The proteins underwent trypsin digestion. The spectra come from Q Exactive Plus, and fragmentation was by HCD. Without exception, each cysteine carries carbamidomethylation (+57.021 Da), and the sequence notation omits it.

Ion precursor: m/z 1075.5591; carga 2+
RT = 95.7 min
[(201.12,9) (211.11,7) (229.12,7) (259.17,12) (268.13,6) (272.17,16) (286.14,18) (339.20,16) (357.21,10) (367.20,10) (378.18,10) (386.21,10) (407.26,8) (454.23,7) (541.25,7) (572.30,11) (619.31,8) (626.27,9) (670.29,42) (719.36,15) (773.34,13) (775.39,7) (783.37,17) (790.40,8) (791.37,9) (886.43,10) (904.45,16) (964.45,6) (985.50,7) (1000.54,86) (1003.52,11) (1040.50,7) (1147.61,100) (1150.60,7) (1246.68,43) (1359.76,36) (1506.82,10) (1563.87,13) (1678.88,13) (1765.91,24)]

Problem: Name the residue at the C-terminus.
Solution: R = arginine.

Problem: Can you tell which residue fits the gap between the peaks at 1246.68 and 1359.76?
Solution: Delta = 113.08; match: leucine or isoleucine (L/I) (residue mass 113.08).

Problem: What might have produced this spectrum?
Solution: EVGVSDGFLVFPLAFWNPR [99%]

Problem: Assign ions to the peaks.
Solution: 201.12 [a2]; 211.11 [b2-H2O]; 229.12 [b2]; 268.13 [b3-H2O]; 272.17 [y2]; 286.14 [b3]; 367.20 [b4-H2O]; 386.21 [y3]; 454.23 [b5-H2O]; 572.30 [y4]; 626.27 [b7-H2O]; 719.36 [y5]; 773.34 [b8-H2O]; 790.40 [y6]; 791.37 [b8]; 886.43 [b9-H2O]; 904.45 [b9]; 985.50 [b10-H2O]; 1000.54 [y8]; 1003.52 [b10]; 1147.61 [y9]; 1150.60 [b11]; 1246.68 [y10]; 1359.76 [y11]; 1506.82 [y12]; 1563.87 [y13]; 1678.88 [y14]; 1765.91 [y15]

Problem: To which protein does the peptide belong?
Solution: Uncharacterized protein (WBGene00104946, A0A8R1YFW3, Pristionchus pacificus), residues 2887 to 2905.